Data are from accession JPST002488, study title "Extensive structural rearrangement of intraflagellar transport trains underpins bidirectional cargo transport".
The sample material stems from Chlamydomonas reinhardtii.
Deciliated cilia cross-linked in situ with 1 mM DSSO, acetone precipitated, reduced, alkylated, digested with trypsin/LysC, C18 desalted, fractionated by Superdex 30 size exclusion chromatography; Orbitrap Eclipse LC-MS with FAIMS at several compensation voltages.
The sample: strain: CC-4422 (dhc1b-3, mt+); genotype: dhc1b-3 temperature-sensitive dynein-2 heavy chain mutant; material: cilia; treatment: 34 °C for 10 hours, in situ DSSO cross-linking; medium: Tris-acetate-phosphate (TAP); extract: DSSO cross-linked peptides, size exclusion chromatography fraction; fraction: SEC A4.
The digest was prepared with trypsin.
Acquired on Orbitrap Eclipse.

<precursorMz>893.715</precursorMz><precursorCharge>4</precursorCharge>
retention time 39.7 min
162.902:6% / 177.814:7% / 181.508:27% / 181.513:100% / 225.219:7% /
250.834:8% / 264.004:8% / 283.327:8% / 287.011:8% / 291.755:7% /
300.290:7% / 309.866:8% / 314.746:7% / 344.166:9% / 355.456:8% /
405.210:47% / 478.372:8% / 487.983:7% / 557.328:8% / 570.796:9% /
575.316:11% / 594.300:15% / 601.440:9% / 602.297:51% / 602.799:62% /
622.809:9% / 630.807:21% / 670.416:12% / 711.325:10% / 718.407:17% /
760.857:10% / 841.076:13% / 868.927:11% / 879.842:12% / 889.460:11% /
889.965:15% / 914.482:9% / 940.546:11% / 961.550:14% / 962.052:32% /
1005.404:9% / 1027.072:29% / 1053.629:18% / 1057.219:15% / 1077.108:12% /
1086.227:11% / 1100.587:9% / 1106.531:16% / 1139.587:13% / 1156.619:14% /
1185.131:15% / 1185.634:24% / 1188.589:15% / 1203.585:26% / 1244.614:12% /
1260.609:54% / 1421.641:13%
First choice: VSKELLAAQLPAASKDSLVMVC(cam)GPPGMM(ox)VAVSGNK (confidence 45%); else VSKELLAAQLPAASKDSLVMVC(cam)GPPGM(ox)MVAVSGNK (confidence 45%)
Too few site-determining ions to place the modification firmly.
Species: Chlamydomonas reinhardtii; Precursor neutral mass: 3570.831 Da
What each peak is for the leading candidate:
162.902:6% (n/a) / 177.814:7% (n/a) / 181.508:27% (n/a) / 181.513:100% (n/a) / 225.219:7% (n/a) /
250.834:8% (n/a) / 264.004:8% (n/a) / 283.327:8% (n/a) / 287.011:8% (n/a) / 291.755:7% (n/a) /
300.290:7% (n/a) / 309.866:8% (n/a) / 314.746:7% (n/a) / 344.166:9% (n/a) / 355.456:8% (n/a) /
405.210:47% (y4) / 478.372:8% (n/a) / 487.983:7% (n/a) / 557.328:8% (b5) / 570.796:9% (n/a) /
575.316:11% (y6) / 594.300:15% (n/a) / 601.440:9% (n/a) / 602.297:51% (y12++) / 602.799:62% (y12++ M+1) /
622.809:9% (n/a) / 630.807:21% (y13++) / 670.416:12% (b6) / 711.325:10% (n/a) / 718.407:17% (n/a) /
760.857:10% (n/a) / 841.076:13% (n/a) / 868.927:11% (n/a) / 879.842:12% (n/a) / 889.460:11% (parent-NH3++++) /
889.965:15% (n/a) / 914.482:9% (n/a) / 940.546:11% (b9) / 961.550:14% (b19++) / 962.052:32% (b19++ M+1) /
1005.404:9% (n/a) / 1027.072:29% (b20++) / 1053.629:18% (b10) / 1057.219:15% (n/a) / 1077.108:12% (n/a) /
1086.227:11% (n/a) / 1100.587:9% (n/a) / 1106.531:16% (y11) / 1139.587:13% (y12-CH4SO) / 1156.619:14% (b22++) /
1185.131:15% (b23++) / 1185.634:24% (b23++ M+1) / 1188.589:15% (n/a) / 1203.585:26% (y12) / 1244.614:12% (n/a) /
1260.609:54% (y13) / 1421.641:13% (n/a)